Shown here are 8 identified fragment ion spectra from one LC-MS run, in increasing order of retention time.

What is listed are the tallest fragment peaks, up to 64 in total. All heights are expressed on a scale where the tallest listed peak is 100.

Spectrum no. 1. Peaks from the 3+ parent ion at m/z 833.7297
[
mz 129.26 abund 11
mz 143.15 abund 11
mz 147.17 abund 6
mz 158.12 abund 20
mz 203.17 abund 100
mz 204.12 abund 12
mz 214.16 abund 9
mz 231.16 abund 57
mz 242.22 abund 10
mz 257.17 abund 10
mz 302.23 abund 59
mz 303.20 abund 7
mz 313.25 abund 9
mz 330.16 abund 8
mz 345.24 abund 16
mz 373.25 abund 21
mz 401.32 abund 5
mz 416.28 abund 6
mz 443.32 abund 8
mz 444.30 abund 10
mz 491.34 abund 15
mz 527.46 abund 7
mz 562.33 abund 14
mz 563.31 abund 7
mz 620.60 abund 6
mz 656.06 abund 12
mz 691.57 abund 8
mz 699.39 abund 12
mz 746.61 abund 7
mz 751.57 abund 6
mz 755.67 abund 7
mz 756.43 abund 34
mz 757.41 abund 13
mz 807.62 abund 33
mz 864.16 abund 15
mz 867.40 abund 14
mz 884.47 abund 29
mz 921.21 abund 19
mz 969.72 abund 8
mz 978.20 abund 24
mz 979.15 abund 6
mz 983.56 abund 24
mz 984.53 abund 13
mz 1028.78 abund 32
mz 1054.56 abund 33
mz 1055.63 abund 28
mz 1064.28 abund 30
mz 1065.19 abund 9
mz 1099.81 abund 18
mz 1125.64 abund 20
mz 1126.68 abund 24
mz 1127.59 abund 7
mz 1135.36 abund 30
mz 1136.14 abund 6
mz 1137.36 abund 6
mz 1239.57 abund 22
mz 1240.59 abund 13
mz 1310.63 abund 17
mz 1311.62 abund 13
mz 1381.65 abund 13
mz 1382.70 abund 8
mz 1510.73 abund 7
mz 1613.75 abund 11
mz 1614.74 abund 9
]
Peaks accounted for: y1 = 147.17; y4 = 491.34; y5 = 562.33; y6 = 699.39; y7 = 756.43; y8 = 884.47; y9 = 983.56; y10 = 1054.56; y11 = 1125.64; y12 = 1239.57; y12^2 = 620.60; y13 = 1310.63; y13^2 = 656.06; y14 = 1381.65; y14^2 = 691.57; y15 = 1510.73; y16 = 1613.75; y16^2 = 807.62; y17^2 = 864.16; y18^2 = 921.21; y19^2 = 978.20; y20^2 = 1028.78; y21^2 = 1064.28; y22^2 = 1099.81; y23^2 = 1135.36; b2 = 231.16; b3 = 302.23; b4 = 373.25; b5 = 444.30; b7^2 = 330.16; b20^2 = 969.72; y1-H2O = 129.26; y8-NH3 = 867.40; b6-H2O = 527.46; a2 = 203.17; a4 = 345.24; a5 = 416.28; y7 M+1 = 757.41; y9 M+1 = 984.53; y10 M+1 = 1055.63; y12 M+1 = 1240.59; y13 M+1 = 1311.62; y14 M+1 = 1382.70; y16 M+1 = 1614.74
First choice: MVAAATNNLCEAANAAVQGHASQEK
Probability correct: 90%
Neutral mass: 2498.167 Da

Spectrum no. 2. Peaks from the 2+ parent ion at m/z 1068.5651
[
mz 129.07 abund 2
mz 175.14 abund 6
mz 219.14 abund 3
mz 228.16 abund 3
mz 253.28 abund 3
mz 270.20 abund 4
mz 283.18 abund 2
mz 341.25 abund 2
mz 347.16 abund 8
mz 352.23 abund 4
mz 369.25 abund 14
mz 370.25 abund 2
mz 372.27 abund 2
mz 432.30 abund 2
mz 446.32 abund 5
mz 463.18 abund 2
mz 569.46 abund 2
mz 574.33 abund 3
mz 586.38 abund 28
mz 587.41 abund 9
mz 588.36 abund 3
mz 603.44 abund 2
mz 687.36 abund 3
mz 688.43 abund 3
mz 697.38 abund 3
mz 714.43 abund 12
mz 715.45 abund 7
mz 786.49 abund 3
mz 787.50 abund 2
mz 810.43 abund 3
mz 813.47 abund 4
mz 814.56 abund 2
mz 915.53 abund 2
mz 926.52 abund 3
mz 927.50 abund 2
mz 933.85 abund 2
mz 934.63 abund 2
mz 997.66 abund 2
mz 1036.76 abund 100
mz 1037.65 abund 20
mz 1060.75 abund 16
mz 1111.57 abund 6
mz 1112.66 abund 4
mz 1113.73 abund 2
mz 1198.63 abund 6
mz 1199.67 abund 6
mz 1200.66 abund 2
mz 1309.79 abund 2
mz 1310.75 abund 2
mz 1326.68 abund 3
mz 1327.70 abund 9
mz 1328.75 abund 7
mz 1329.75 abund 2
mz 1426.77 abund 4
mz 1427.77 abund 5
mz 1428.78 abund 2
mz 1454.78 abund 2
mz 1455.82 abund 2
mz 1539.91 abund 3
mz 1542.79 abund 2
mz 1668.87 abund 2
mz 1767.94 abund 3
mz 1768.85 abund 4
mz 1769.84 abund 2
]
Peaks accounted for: y1 = 175.14; y3 = 369.25; y12 = 1326.68; y13 = 1455.82; y14 = 1542.79; b2 = 270.20; b16 = 1767.94; y3-NH3 = 352.23; y6-H2O = 697.38; y12-NH3 = 1309.79; b2-NH3 = 253.28; b4-NH3 = 463.18; y3 M+1 = 370.25; b16 M+1 = 1768.85
First choice: IRPLNSEGTLNLLNCEPPR
Probability correct: 90%
Neutral mass: 2135.116 Da

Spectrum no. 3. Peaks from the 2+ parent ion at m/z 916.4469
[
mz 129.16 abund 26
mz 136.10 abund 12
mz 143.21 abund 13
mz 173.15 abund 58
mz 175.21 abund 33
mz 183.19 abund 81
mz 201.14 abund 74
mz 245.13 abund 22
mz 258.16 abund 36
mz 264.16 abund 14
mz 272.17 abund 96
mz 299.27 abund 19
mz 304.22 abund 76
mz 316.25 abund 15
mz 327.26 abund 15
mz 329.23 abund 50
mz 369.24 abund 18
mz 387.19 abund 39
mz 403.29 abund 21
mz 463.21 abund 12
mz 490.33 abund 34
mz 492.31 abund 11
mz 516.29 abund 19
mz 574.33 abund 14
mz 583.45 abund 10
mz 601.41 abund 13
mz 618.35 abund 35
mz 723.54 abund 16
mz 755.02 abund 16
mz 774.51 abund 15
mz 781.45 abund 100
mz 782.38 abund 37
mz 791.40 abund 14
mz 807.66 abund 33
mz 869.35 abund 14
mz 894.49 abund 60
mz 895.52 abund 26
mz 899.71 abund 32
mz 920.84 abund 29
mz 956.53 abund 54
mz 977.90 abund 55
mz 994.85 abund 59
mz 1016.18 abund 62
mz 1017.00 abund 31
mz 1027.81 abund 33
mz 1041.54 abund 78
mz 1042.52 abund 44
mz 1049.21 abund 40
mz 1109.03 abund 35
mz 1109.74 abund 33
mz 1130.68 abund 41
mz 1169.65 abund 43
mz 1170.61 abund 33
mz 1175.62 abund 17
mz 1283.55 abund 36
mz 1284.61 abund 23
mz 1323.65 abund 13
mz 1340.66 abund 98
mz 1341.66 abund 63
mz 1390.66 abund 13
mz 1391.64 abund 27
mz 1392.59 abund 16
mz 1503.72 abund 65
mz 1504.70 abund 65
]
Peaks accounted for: y1 = 175.21; y2 = 272.17; y3 = 403.29; y4 = 490.33; y5 = 618.35; y6 = 781.45; y7 = 894.49; y8 = 1041.54; y9 = 1169.65; y10 = 1283.55; y11 = 1340.66; y12 = 1503.72; b2 = 201.14; b3 = 329.23; b4 = 492.31; b7 = 791.40; y11-NH3 = 1323.65; b2-H2O = 183.19; a2 = 173.15; immonium Y = 136.10; y6 M+1 = 782.38; y7 M+1 = 895.52; y8 M+1 = 1042.52; y9 M+1 = 1170.61; y10 M+1 = 1284.61; y11 M+1 = 1341.66; y12 M+1 = 1504.70
First choice: SLQYGNQFIYQSMPR
Probability correct: 99%
Intensity explained: 56%; Neutral mass: 1830.879 Da; Order not shown by the fragments: S1-L2

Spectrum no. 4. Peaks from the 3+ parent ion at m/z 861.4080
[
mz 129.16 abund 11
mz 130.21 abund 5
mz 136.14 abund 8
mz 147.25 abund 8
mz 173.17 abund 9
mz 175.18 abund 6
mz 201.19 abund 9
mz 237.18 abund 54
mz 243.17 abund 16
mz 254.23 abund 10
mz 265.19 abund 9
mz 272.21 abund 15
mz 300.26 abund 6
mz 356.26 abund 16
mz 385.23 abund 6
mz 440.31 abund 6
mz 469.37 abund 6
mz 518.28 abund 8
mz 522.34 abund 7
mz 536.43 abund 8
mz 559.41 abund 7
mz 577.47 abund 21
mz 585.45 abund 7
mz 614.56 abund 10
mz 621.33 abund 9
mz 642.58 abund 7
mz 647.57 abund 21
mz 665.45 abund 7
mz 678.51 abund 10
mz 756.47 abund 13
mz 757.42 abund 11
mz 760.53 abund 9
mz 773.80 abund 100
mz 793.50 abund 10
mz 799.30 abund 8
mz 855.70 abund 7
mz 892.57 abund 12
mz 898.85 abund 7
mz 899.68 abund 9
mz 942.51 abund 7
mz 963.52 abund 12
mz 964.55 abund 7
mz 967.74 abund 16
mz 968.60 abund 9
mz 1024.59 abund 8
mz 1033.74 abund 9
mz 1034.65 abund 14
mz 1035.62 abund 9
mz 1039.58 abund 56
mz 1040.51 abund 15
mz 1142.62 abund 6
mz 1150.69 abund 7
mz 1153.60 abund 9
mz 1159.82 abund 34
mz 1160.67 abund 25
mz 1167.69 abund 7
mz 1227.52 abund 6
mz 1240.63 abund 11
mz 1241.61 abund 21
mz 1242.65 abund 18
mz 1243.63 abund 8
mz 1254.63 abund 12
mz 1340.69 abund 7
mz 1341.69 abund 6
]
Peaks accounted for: y1 = 147.25; y4 = 536.43; y5 = 665.45; y6 = 793.50; y7 = 892.57; y8 = 963.52; y9 = 1034.65; y13^2 = 760.53; y16^2 = 898.85; y17^2 = 967.74; y21^2 = 1159.82; y21^3 = 773.80; b2 = 265.19; b5 = 518.28; y1-H2O = 129.16; y21-H2O^2 = 1150.69; b9-H2O = 942.51; a2 = 237.18; a6 = 621.33; immonium Y = 136.14; y8 M+1 = 964.55; y9 M+1 = 1035.62
First choice: TYPGVMHSSCPQEMAAVKEFLEK
Probability correct: 90%
Neutral mass: 2581.202 Da

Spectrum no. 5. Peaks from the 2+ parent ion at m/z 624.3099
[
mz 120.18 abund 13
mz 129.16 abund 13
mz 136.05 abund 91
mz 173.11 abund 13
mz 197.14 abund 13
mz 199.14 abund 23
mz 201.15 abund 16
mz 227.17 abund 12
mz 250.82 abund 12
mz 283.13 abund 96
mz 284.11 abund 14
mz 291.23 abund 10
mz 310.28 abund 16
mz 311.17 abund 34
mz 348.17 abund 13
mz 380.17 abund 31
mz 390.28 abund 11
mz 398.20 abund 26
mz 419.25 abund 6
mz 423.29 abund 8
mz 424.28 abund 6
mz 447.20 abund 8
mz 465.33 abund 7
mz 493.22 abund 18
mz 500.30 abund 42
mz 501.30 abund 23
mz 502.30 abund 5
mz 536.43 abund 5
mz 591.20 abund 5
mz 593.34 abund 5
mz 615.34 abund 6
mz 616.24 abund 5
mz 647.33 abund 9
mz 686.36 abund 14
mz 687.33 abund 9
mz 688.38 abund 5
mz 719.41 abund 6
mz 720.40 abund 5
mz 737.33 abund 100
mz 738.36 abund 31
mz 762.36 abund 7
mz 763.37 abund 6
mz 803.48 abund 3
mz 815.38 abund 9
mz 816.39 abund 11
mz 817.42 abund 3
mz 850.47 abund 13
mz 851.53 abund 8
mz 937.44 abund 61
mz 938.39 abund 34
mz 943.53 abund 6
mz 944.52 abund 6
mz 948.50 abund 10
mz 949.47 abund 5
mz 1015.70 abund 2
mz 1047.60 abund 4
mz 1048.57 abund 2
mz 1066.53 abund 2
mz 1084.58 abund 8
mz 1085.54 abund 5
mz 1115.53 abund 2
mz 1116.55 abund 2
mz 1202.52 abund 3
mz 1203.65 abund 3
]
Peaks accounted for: y3 = 291.23; y4 = 390.28; y7 = 737.33; y8 = 850.47; y9 = 937.44; y10 = 1084.58; b2 = 311.17; b3 = 398.20; y1-H2O = 129.16; y7-H2O = 719.41; y10-H2O = 1066.53; b3-H2O = 380.17; a2 = 283.13; y5 or b4-H2O = 493.22; prec-H2O^2 = 615.34; immonium F = 120.18; y7 M+1 = 738.36; y8 M+1 = 851.53; y9 M+1 = 938.39; y10 M+1 = 1085.54
First choice: YFSLPFCVGSK
Probability correct: 90%
Neutral mass: 1246.605 Da

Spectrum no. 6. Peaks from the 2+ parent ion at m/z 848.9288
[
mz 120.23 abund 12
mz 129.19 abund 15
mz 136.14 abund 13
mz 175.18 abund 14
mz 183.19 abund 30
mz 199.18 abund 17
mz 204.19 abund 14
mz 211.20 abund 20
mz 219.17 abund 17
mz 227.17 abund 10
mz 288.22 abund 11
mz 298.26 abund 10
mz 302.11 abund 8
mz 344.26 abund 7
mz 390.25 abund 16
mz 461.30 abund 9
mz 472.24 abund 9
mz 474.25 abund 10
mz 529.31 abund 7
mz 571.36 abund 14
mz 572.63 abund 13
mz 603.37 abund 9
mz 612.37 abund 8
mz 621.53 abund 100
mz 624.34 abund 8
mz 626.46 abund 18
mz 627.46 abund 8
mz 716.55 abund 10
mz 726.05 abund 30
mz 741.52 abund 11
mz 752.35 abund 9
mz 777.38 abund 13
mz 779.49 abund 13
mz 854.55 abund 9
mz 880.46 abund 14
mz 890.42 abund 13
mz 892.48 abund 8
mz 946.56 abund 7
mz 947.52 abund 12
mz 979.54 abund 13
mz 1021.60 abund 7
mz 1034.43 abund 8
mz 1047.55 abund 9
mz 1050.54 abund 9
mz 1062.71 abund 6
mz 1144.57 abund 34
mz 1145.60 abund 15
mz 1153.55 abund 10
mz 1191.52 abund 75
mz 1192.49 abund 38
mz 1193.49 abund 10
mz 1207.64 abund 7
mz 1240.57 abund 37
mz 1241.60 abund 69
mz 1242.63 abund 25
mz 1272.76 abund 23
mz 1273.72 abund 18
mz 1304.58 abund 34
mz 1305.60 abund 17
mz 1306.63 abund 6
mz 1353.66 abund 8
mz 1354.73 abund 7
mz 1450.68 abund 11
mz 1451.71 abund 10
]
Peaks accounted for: y2 = 204.19; y3 = 390.25; y4 = 461.30; y5 = 624.34; y6 = 752.35; y7 = 880.46; y8 = 979.54; y9 = 1050.54; y10 = 1153.55; y11 = 1240.57; y12 = 1353.66; y13 = 1450.68; y13^2 = 726.05; b3 = 344.26; y1-H2O = 129.19; a2 = 219.17; immonium F = 120.23; immonium Y = 136.14; y12 M+1 = 1354.73; y13 M+1 = 1451.71
First choice: VFPLSCAVQQYAWGK
Probability correct: 90%
Neutral mass: 1695.843 Da

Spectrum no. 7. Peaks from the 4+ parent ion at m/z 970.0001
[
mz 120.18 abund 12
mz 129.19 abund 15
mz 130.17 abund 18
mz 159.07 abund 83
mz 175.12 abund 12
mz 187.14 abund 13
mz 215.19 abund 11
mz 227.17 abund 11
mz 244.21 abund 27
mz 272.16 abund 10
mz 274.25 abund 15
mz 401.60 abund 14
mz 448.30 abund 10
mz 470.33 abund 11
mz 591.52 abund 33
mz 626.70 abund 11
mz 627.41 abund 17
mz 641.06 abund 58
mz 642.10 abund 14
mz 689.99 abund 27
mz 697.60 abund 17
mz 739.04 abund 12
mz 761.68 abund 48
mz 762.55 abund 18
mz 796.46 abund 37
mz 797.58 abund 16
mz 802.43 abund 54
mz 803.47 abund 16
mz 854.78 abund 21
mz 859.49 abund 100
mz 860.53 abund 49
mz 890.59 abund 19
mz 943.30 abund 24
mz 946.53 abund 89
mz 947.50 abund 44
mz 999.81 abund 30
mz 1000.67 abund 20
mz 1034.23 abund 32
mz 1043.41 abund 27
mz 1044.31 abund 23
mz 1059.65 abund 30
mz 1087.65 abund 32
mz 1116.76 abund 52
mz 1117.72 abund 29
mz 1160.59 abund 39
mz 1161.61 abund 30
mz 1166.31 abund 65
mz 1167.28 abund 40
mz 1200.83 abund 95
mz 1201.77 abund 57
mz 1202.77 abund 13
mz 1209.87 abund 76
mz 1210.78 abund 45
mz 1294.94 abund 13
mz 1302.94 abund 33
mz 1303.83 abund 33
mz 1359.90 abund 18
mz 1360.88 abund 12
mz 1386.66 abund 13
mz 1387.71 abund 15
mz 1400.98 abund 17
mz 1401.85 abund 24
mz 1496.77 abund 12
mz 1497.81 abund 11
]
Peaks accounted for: y1 = 175.12; y2 = 274.25; y4 = 448.30; y7 = 802.43; y8 = 859.49; y9 = 946.53; y10 = 1059.65; y11 = 1160.59; b17^2 = 943.30; b18^2 = 999.81; b19^2 = 1043.41; b20^2 = 1116.76; b21^2 = 1166.31; b22^2 = 1209.87; b23^2 = 1302.94; b19-H2O^2 = 1034.23; b22-H2O^2 = 1200.83; b25-H2O^2 = 1400.98; immonium F = 120.18; immonium W = 159.07; y7 M+1 = 803.47; y8 M+1 = 860.53; y9 M+1 = 947.50; y11 M+1 = 1161.61
First choice: ISLQREETPSNRGESTVLSFVSWLTLSGPEQSSVR
Probability correct: 90%
Intensity explained: 54%; Neutral mass: 3875.971 Da; Order not shown by the fragments: I1-V17, P29-Q31

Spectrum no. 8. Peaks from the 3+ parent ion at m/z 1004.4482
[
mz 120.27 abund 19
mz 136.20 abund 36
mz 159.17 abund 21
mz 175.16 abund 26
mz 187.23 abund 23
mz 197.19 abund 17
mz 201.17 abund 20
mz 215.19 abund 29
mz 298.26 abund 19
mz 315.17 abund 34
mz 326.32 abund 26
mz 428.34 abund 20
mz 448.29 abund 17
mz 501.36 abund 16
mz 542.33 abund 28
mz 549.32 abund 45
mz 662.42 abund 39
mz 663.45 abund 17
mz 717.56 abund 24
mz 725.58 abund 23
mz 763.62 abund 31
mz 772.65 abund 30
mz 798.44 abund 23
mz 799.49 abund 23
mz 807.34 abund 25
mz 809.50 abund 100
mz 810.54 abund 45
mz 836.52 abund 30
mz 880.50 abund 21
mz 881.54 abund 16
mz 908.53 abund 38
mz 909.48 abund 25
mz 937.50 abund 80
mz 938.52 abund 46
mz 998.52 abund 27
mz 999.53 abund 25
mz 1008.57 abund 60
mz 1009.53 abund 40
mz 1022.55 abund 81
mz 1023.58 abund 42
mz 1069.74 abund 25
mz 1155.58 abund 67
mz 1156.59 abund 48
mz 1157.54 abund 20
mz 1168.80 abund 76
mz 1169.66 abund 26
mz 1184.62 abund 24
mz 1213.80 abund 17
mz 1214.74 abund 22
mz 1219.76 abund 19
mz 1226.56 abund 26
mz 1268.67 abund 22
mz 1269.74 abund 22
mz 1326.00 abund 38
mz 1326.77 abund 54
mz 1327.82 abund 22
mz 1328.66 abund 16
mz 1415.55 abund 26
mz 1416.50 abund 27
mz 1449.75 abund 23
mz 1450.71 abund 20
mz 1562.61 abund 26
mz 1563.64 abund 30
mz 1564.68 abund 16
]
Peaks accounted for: y1 = 175.16; y4 = 448.29; y5 = 549.32; y6 = 662.42; y7 = 809.50; y8 = 908.53; y9 = 1022.55; y13 = 1449.75; y13^2 = 725.58; b2 = 215.19; b9 = 1155.58; b11 = 1415.55; b12 = 1562.61; b22^2 = 1326.00; b2-H2O = 197.19; b10-H2O = 1268.67; a2 = 187.23; prec-H2O^3 = 998.52; immonium F = 120.27; immonium Y = 136.20; y6 M+1 = 663.45; y7 M+1 = 810.54; y8 M+1 = 909.48; y9 M+1 = 1023.58; b9 M+1 = 1156.59; b10-H2O M+1 = 1269.74; b11 M+1 = 1416.50; y13 M+1 = 1450.71; b12 M+1 = 1563.64
First choice: VDYDFSYHQMEFPCNINVFITSEGR
Probability correct: 90%
Neutral mass: 3010.323 Da

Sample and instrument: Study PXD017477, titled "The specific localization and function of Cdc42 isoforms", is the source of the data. The sample originates from Homo sapiens. GFP-Trap pull-down from transfected HEK cell lysates, on-bead trypsin/LysC digestion, C18 StageTip desalting; nanoLC C18 50 cm, 100 min gradient, Orbitrap Fusion with HCD and ion-trap MS/MS; Sequest HT/Proteome Discoverer search results (.msf). Conditions of this sample: strain: HEK; material: cell lysate; extract: GFP-Trap immunoprecipitation, on-bead trypsin/LysC digest; time: 2 days after transfection. Protease for the digest: trypsin. MS2 spectra: HCD, acquired on Orbitrap Fusion. Fragments were measured at unit resolution, so match them within 0.5 m/z.